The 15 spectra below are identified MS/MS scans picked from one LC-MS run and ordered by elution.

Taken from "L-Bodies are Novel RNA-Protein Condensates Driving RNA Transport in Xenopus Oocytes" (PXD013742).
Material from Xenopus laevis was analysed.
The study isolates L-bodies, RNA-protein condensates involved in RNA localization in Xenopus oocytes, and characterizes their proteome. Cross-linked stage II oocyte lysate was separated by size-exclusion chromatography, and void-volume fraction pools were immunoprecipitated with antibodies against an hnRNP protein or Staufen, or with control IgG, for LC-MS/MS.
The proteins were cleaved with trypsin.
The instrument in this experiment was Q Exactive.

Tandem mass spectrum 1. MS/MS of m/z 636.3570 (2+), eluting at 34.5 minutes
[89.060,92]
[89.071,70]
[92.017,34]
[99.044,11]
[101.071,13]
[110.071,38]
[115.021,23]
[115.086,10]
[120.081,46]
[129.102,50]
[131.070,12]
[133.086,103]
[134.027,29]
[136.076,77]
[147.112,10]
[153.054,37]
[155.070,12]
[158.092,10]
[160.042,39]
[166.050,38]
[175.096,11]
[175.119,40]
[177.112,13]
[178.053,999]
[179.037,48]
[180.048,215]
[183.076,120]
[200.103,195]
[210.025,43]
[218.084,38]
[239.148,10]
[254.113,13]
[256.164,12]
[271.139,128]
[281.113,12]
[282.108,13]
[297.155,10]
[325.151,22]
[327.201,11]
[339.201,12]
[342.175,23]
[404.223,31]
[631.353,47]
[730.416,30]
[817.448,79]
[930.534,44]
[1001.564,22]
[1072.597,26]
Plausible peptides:
  AQAALSVNISAAR [99%]
Peak assignments: 101.071 (Q immonium); 158.092 (y1-17); 175.119 (y1); 183.076 (b2-17); 200.103 (b2); 254.113 (b3-17); 256.164 (int. AAL); 271.139 (b3); 325.151 (b4-17); 327.201 (int. VNI); 342.175 (b4); 404.223 (y4); 631.353 (y6); 730.416 (y7); 817.448 (y8); 930.534 (y9); 1001.564 (y10); 1072.597 (y11)

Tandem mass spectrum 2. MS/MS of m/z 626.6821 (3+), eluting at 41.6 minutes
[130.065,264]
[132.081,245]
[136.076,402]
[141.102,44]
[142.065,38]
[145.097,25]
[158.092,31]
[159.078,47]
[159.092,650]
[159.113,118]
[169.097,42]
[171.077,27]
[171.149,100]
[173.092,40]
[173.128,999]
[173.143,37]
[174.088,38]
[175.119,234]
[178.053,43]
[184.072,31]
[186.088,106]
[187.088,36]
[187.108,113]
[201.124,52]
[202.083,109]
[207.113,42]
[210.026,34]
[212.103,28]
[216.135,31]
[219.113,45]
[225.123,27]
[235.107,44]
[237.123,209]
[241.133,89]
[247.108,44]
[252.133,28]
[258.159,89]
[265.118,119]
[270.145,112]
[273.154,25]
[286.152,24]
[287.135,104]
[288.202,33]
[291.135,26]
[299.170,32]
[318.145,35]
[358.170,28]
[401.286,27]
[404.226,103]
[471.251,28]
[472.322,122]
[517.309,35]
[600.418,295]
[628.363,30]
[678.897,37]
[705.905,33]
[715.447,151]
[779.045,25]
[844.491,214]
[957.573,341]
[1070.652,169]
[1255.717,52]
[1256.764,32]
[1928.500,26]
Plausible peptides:
  VSTYATGQILEDKAILR [99%]
Peak assignments: 136.076 (Y immonium); 158.092 (y1-17); 159.113 (a2); 169.097 (b2-18); 175.119 (y1); 187.108 (b2); 270.145 (b3-18); 287.135 (int. TGQ); 288.202 (y2); 299.170 (int. GQI); 358.170 (int. ATGQ); 401.286 (y3); 472.322 (y4); 600.418 (y5); 628.363 (y11^2); 678.897 (y12^2); 705.905 (y13-17^2); 715.447 (y6); 844.491 (y7); 957.573 (y8); 1070.652 (y9); 1255.717 (y11)

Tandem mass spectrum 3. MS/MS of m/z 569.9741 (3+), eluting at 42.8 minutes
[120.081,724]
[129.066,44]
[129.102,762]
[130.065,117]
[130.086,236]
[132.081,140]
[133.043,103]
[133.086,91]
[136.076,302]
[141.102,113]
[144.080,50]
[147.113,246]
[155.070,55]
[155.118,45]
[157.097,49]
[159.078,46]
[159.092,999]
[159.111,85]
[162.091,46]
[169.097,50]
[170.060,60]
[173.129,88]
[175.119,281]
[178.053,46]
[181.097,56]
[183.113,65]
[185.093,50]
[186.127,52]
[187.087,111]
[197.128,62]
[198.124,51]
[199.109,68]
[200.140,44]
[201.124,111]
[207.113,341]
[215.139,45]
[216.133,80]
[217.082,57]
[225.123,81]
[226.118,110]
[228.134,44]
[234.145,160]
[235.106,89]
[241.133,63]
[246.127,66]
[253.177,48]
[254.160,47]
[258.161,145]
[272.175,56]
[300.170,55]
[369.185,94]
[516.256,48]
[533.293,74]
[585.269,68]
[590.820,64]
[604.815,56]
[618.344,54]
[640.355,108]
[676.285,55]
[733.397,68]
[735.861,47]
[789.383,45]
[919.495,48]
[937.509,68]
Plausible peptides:
  (ac)-SLWVDKYRPSSLSK [99%]
Peak assignments: 129.102 (y1-18); 130.086 (y1-17); 136.076 (Y immonium); 147.113 (y1); 159.092 (W immonium); 215.139 (a2); 216.133 (y2-18); 225.123 (b2-18); 234.145 (y2); 590.820 (y10^2); 618.344 (y6); 640.355 (y11^2); 733.397 (y12^2); 919.495 (y8-18); 937.509 (y8)

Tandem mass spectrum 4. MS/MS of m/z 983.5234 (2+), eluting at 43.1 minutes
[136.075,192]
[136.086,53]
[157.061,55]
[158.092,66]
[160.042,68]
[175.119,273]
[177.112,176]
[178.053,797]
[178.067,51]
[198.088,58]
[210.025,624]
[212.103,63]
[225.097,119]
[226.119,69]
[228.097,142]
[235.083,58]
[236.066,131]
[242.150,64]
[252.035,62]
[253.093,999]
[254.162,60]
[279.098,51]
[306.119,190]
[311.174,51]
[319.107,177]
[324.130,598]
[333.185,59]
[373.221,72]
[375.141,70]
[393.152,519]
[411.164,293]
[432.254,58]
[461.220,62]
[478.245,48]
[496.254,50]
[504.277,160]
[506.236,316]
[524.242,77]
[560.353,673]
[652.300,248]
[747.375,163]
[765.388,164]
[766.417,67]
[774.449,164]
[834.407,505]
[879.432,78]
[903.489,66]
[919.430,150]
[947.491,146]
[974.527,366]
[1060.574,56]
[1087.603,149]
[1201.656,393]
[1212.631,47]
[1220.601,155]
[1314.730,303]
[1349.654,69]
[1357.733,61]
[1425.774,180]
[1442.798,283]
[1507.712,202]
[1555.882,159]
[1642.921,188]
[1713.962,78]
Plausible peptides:
  DHASIQINIAEVDKVTGR [99%]
Peak assignments: 158.092 (y1-17); 175.119 (y1); 225.097 (a2); 235.083 (b2-18); 242.150 (int. IQ); 253.093 (b2); 306.119 (b3-18); 324.130 (b3); 333.185 (y3); 393.152 (b4-18); 411.164 (b4); 432.254 (y4); 496.254 (a5); 506.236 (b5-18); 524.242 (b5); 560.353 (y5); 652.300 (b6); 747.375 (b7-18); 765.388 (b7); 774.449 (y7); 879.432 (b8); 903.489 (y8); 974.527 (y9); 1087.603 (y10); 1201.656 (y11); 1314.730 (y12); 1425.774 (y13-17); 1442.798 (y13); 1555.882 (y14); 1642.921 (y15); 1713.962 (y16)

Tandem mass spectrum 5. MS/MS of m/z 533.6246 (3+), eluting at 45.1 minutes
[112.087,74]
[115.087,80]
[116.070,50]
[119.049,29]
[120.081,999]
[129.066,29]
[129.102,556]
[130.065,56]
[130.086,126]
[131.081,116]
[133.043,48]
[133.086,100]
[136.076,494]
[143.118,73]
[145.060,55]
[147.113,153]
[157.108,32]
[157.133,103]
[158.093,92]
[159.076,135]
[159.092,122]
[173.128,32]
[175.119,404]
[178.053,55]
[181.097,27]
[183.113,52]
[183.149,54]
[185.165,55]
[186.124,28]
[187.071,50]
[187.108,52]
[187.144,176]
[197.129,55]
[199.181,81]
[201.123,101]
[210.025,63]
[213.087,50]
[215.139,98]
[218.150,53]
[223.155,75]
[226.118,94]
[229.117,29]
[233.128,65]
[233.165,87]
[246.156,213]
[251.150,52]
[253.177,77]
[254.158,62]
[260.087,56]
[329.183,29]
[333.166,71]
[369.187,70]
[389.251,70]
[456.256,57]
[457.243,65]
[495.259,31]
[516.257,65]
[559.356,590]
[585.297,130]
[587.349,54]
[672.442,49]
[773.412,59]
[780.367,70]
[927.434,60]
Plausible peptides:
  SAIEHAGNFIGITLR [90%]
Peak assignments: 112.087 (R-17 immonium); 120.081 (F immonium); 131.081 (a2); 157.108 (y1-18); 158.093 (y1-17); 159.076 (b2); 175.119 (y1); 186.124 (y3-18^2); 389.251 (y3); 559.356 (y5); 672.442 (y6); 780.367 (b8); 927.434 (b9)

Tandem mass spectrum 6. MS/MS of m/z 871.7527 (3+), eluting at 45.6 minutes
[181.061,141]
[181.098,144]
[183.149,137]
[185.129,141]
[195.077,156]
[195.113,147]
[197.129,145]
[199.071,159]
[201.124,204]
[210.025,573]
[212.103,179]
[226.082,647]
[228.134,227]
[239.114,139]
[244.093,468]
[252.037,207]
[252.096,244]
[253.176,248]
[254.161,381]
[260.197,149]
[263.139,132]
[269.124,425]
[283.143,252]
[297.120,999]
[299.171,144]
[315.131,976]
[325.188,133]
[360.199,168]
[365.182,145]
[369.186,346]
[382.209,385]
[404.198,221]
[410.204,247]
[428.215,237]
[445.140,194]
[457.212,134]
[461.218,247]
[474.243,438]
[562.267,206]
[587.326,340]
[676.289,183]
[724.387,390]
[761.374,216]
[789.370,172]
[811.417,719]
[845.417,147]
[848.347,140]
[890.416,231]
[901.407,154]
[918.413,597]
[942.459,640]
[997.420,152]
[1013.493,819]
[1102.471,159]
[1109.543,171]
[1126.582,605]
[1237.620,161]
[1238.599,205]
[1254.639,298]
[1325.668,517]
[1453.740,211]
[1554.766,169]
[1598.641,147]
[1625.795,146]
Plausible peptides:
  ENALVQM(ox)ADATQAQLAMSHLNGQR [98%]
Peak assignments: 185.129 (int. AL); 226.082 (b2-18); 228.134 (int. VQ); 244.093 (b2); 297.120 (b3-18); 299.171 (int. NAL); 315.131 (b3); 360.199 (y3); 410.204 (b4-18); 428.215 (b4); 457.212 (y4-17); 474.243 (y4); 587.326 (y5); 724.387 (y6); 811.417 (y7); 942.459 (y8); 1013.493 (y9); 1126.582 (y10); 1237.620 (y11-17); 1254.639 (y11); 1325.668 (y12); 1453.740 (y13)

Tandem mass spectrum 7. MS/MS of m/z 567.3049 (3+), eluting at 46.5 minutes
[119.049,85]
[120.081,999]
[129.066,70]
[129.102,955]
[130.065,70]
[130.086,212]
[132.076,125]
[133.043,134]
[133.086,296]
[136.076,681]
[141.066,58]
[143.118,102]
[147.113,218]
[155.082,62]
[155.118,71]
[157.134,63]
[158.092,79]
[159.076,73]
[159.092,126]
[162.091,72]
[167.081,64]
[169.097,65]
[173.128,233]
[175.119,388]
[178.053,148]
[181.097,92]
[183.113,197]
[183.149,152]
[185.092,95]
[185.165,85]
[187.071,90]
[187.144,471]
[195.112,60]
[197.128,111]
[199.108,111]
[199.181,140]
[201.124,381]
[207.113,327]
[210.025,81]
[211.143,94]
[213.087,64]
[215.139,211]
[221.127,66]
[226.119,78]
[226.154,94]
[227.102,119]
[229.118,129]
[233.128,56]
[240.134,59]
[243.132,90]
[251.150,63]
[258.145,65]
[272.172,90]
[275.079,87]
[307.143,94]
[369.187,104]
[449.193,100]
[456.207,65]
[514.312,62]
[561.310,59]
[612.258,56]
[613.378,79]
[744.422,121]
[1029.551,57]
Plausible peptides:
  EVLESLGEVMVNKPR [90%]
Peak assignments: 158.092 (y1-17); 175.119 (y1); 201.124 (a2); 229.118 (b2); 272.172 (y2); 514.312 (y4); 613.378 (y5); 744.422 (y6); 1029.551 (y9)

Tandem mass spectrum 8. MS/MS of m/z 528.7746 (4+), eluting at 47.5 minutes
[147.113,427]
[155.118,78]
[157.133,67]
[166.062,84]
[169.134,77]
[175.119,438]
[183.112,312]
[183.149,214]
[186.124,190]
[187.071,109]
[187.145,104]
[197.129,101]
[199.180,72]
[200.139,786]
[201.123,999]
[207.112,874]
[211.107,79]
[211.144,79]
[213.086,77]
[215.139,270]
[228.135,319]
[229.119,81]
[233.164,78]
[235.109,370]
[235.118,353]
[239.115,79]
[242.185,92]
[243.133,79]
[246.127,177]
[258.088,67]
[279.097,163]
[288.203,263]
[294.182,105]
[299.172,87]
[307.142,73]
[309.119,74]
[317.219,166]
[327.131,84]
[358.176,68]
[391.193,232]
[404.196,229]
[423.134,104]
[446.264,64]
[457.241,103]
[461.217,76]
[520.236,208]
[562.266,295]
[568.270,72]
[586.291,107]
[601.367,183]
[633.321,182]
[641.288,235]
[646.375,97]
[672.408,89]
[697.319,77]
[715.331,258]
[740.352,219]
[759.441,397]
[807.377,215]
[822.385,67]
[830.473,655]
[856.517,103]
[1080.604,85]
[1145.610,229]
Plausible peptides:
  AYDLFSPHTHSPLSIEGLK [90%]
Peak assignments: 147.113 (y1); 207.112 (a2); 235.109 (b2); 242.185 (y2-18); 317.219 (y3); 446.264 (y4); 646.375 (y6); 697.319 (b6); 856.517 (y8); 1080.604 (y10)

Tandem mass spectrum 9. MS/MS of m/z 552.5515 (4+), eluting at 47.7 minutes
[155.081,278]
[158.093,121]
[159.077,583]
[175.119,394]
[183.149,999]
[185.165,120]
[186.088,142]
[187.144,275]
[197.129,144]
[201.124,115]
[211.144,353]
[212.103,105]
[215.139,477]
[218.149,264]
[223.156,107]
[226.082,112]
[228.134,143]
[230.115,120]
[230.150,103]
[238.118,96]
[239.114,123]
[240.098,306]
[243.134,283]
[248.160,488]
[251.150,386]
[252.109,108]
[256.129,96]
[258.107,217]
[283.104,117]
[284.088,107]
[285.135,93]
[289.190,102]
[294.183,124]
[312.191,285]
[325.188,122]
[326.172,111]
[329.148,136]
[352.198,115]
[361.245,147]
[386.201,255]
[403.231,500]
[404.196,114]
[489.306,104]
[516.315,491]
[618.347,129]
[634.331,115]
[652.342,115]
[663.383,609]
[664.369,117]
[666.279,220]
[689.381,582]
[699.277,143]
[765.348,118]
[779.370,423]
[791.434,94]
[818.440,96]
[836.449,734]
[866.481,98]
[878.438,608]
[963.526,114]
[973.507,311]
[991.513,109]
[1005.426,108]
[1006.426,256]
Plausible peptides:
  TGPLTLHTQTAIHFAEQLTK [90%]
Peak assignments: 159.077 (b2); 228.134 (a3); 230.150 (y2-18); 238.118 (b3-18); 248.160 (y2); 256.129 (b3); 294.183 (int. PLT-18); 312.191 (int. PLT); 329.148 (int. AEQ); 352.198 (int. TLH); 361.245 (y3); 489.306 (y4); 618.347 (y5); 663.383 (int. PLTLHT); 689.381 (y6); 818.440 (y7-18); 836.449 (y7); 973.507 (y8)

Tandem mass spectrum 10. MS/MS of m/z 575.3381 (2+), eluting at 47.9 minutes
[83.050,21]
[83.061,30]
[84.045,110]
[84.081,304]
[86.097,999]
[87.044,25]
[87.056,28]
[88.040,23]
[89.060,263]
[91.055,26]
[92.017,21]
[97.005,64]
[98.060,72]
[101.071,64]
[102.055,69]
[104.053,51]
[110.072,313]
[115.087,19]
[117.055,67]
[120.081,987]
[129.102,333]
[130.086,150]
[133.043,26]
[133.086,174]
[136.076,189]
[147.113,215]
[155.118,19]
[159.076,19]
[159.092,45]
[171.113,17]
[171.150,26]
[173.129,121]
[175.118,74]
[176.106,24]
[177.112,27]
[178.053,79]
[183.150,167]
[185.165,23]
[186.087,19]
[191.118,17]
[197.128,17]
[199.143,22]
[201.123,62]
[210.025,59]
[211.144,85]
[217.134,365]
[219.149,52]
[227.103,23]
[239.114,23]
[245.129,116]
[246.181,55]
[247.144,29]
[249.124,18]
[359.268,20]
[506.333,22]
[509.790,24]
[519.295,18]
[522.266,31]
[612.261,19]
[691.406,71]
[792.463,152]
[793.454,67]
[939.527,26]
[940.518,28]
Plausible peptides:
  IPFTGQFLVK [99%]
Peak assignments: 84.045 (Q-17 immonium); 84.081 (K-17 immonium); 86.097 (L/I immonium); 101.071 (Q immonium); 120.081 (F immonium); 129.102 (y1-18); 130.086 (y1-17); 147.113 (y1); 159.076 (int. TG); 183.150 (a2); 186.087 (int. GQ); 211.144 (b2); 217.134 (int. PF-28); 245.129 (int. PF); 246.181 (y2); 249.124 (int. FT); 359.268 (y3); 506.333 (y4); 509.790 (y9-18^2); 691.406 (y6); 792.463 (y7); 939.527 (y8)

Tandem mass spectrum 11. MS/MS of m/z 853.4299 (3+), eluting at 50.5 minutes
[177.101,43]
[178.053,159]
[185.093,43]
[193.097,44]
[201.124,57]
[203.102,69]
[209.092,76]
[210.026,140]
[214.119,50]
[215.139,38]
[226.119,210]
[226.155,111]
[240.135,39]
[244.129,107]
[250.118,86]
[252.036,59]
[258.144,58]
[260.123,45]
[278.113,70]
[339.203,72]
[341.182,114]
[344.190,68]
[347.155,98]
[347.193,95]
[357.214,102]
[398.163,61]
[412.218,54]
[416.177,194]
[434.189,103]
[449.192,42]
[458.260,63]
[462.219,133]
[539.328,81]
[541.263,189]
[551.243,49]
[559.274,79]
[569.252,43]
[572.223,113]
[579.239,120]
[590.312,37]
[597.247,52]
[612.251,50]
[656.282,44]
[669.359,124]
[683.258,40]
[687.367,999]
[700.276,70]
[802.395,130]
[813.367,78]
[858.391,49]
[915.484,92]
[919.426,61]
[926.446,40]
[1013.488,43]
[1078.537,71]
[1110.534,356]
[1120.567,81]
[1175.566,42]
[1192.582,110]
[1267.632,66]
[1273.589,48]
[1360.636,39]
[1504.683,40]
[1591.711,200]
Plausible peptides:
  DKITGQSLGYGFVNYIDPKDAEK [99%]
Peak assignments: 201.124 (int. SL); 214.119 (int. VN); 215.139 (int. IT); 226.119 (b2-18); 226.155 (int. PK); 244.129 (b2); 250.118 (int. NY-28); 258.144 (b5^2); 278.113 (int. NY); 339.203 (b3-18); 341.182 (int. DPK); 344.190 (y6^2); 347.193 (y3); 357.214 (b3); 412.218 (int. PKDA); 458.260 (b4); 462.219 (y4); 541.263 (int. PKDAE); 590.312 (y5); 669.359 (y6-18); 687.367 (y6); 802.395 (y7); 915.484 (y8); 1013.488 (y18-18^2); 1078.537 (y9); 1120.567 (b11); 1175.566 (y10-17); 1192.582 (y10); 1267.632 (b12)

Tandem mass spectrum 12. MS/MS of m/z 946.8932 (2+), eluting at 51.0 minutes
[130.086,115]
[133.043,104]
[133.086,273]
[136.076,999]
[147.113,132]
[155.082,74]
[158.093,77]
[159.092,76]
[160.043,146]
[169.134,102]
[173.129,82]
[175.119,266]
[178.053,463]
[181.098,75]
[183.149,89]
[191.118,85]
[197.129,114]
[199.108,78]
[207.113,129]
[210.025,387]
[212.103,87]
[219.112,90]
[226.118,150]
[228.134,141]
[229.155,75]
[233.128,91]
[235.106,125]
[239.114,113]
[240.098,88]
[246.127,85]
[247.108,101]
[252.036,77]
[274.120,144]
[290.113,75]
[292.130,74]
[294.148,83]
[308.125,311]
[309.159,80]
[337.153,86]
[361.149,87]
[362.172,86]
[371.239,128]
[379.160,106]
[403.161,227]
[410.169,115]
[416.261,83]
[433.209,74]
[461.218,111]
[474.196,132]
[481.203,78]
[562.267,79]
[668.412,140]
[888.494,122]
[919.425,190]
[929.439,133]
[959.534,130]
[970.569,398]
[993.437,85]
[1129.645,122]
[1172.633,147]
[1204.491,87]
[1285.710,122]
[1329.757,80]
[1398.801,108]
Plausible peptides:
  SGYAFVDC(cam)PDETWAM(ox)K [90%]
Peak assignments: 130.086 (y1-17); 133.043 (C(cam) immonium); 136.076 (Y immonium); 147.113 (y1); 159.092 (W immonium); 290.113 (b3-18); 292.130 (int. GYA); 294.148 (y2); 308.125 (b3); 361.149 (b4-18); 362.172 (int. FVD); 379.160 (b4); 433.209 (int. AFVD); 929.439 (y8-64); 993.437 (y8); 1204.491 (y10-64)

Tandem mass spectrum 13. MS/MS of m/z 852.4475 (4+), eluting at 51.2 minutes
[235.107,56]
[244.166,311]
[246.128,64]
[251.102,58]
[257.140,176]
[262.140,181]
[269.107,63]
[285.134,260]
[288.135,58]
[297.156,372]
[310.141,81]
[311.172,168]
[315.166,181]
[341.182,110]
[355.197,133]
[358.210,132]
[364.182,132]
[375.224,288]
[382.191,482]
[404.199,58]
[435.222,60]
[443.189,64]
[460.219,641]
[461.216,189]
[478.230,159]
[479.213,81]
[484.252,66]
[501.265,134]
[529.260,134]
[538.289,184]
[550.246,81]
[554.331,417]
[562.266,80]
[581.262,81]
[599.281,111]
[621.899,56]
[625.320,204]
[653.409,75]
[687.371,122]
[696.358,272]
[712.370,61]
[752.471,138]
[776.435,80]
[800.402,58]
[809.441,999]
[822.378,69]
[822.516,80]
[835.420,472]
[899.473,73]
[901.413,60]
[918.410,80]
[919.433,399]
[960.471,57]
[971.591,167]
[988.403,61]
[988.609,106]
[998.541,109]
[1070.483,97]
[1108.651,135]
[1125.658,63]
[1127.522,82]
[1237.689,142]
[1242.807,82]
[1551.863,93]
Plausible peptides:
  IMHFPTWVDLKGEDSVPETVHHVVVPVNPK [90%]
Peak assignments: 244.166 (y2); 297.156 (int. KGE-18); 311.172 (int. PVN); 315.166 (int. KGE); 341.182 (y3-17); 358.210 (y3); 364.182 (b6^2); 382.191 (b3); 501.265 (a4); 529.260 (b4); 554.331 (y5); 599.281 (int. PTWVD); 653.409 (y6); 712.370 (int. PTWVDL); 752.471 (y7); 776.435 (y14^2); 835.420 (b14^2); 988.609 (y9); 1125.658 (y10); 1127.522 (b9); 1551.863 (y14)

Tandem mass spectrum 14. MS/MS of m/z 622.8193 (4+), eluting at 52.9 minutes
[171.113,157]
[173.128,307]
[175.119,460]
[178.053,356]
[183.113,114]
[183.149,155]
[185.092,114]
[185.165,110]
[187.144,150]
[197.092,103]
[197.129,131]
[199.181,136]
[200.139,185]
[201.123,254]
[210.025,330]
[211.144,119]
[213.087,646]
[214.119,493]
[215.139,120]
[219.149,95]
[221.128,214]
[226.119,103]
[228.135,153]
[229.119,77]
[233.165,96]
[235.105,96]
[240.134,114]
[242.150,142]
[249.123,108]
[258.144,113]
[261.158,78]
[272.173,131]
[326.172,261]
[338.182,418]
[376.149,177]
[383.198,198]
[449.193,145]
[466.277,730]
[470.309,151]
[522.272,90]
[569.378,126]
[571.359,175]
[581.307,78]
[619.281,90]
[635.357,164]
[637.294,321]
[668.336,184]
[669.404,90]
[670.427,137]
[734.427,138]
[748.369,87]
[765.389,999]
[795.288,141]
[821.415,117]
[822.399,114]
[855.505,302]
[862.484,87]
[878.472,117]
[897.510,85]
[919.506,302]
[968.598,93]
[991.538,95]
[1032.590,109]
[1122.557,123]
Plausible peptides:
  LGTDPTHVIGMYPDLLPSDYRK [90%]
Peak assignments: 171.113 (b2); 326.172 (int. PDL); 338.182 (int. THV); 376.149 (int. YPD); 383.198 (y6^2); 466.277 (y3); 581.307 (y4); 619.281 (int. PSDYR); 668.336 (y5); 748.369 (y6-17); 765.389 (y6); 821.415 (b8); 878.472 (y7); 1122.557 (b11)

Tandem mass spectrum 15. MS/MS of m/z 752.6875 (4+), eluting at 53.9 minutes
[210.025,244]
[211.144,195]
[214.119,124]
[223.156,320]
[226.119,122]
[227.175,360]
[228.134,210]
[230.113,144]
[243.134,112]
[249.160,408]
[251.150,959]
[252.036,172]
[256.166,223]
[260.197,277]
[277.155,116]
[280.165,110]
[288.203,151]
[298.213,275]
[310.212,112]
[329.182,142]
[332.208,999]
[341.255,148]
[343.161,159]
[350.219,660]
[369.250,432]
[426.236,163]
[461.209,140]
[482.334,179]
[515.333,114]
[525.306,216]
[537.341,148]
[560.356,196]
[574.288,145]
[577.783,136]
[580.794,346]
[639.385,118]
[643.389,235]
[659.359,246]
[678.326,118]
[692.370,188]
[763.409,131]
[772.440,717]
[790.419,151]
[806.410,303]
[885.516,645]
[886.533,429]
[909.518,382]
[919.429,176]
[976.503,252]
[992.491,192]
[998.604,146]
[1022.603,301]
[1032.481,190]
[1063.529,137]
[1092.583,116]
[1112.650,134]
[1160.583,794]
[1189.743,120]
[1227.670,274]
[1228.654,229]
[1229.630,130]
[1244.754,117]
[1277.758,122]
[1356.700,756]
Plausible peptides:
  HLVPLVNLKPVTQVIPVPAWNSSTNRK [90%]
Peak assignments: 223.156 (a2); 251.150 (b2); 310.212 (int. LVP); 329.182 (int. VTQ); 332.208 (b3-18); 350.219 (b3); 426.236 (int. PVTQ); 525.306 (int. PVTQV); 537.341 (int. PLVNL); 560.356 (b5); 580.794 (y10^2); 692.370 (y6); 806.410 (y7); 992.491 (y8); 1063.529 (y9); 1160.583 (y10); 1356.700 (y12)